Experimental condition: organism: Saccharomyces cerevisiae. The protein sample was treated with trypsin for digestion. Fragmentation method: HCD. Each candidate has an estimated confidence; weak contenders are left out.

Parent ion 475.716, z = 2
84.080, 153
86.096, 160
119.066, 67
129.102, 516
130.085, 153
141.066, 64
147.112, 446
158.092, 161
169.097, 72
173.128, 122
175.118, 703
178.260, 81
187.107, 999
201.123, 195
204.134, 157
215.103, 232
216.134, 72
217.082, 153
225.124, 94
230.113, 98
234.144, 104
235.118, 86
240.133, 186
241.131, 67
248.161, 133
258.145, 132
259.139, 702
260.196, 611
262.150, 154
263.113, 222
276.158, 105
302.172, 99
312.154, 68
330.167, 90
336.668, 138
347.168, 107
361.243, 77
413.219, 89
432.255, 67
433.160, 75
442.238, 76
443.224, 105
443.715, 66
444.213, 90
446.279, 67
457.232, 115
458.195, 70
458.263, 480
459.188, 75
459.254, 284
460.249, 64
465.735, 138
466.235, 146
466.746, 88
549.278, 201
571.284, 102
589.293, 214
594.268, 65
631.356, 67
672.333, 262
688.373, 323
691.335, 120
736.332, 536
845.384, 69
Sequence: DVM[+15.9949]EQQGK
Match probability: 99%
Modified residues: oxidation on M3; Monoisotopic mass: 949.4175 Da; Backbone bonds with an ion: 5 of 7; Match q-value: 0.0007; Measured neutral mass: 949.417 Da
Ions assigned: 84.080 (imm. K-NH3), 129.102 (y(1)-H2O), 130.085 (y(1)-NH3), 147.112 (y(1)), 187.107 (a(2)), 204.134 (y(2)), 215.103 (b(2)), 442.238 (y(4)-H2O), 443.224 (y(4)-NH3), 443.715 (precursor-CH4SO 2+), 460.249 (y(4)), 571.284 (y(5)-H2O), 589.293 (y(5)), 672.333 (y(6)-CH4SO), 736.332 (y(6))